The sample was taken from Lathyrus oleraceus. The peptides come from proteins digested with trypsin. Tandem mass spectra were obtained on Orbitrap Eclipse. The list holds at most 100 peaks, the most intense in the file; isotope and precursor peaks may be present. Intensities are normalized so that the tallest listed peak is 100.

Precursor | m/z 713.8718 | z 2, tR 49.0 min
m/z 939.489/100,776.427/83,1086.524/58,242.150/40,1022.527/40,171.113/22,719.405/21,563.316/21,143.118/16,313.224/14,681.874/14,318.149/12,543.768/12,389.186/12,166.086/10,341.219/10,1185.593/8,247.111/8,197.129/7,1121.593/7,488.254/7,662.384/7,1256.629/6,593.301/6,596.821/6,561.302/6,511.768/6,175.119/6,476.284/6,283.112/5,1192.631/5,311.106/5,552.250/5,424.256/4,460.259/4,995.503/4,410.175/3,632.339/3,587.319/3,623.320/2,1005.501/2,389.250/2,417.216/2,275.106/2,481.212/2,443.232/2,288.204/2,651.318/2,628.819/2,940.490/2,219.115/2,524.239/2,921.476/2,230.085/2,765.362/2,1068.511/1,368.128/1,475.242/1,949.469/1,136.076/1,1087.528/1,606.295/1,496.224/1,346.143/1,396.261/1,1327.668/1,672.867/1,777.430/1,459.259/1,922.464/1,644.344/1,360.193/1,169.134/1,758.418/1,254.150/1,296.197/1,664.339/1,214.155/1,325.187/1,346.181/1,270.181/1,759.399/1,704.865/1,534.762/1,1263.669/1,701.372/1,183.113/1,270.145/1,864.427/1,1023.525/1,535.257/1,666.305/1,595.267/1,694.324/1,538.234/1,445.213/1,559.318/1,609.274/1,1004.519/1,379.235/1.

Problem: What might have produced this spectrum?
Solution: VAAVM(+15.99)YGGVSSTIR
Probability: 0.99

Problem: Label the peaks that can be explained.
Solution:
y9 939.489
y8 776.427
y10 1086.524
b3 242.150
y10-CH4SO 1022.527
b2 171.113
y7 719.405
y5 563.316
a2 143.118
a4 313.224
precursor-CH4SO(2+) 681.874
internal AVM(+15.99) 318.149
y10(2+) 543.768
internal AAVM(+15.99) 389.186
b4 341.219
y11 1185.593
internal VM(+15.99) 247.111
y11-CH4SO 1121.593
b5 488.254
y6 662.384
y12 1256.629
y11(2+) 593.301
y12-CH4SO(2+) 596.821
y11-CH4SO(2+) 561.302
y10-CH4SO(2+) 511.768
y1 175.119
y4 476.284
internal M(+15.99)Y-CO 283.112
y12-CH4SO 1192.631
internal M(+15.99)Y 311.106
b5-CH4SO 424.256
a5 460.259
internal VM(+15.99)Y 410.175
y13-CH4SO(2+) 632.339
b6-CH4SO 587.319
a6 623.320
y3 389.250
internal AVM(+15.99)Y 481.212
y2 288.204
b6 651.318
y12(2+) 628.819
y9 13C 940.490
internal VM(+15.99)-CO 219.115
y9-H2O 921.476
b8 765.362
y10-H2O 1068.511
internal M(+15.99)YG 368.128
immonium Y 136.076
y10 13C 1087.528
y13 1327.668
y8 13C 777.430
y4-NH3 459.259
y9-NH3 922.464
b7-CH4SO 644.344
y8-H2O 758.418
y13(2+) 664.339
a3 214.155
y8-NH3 759.399
precursor-H2O(2+) 704.865
y10-H2O(2+) 534.762
y13-CH4SO 1263.669
b9 864.427
y10-CH4SO 13C 1023.525
y10-NH3(2+) 535.257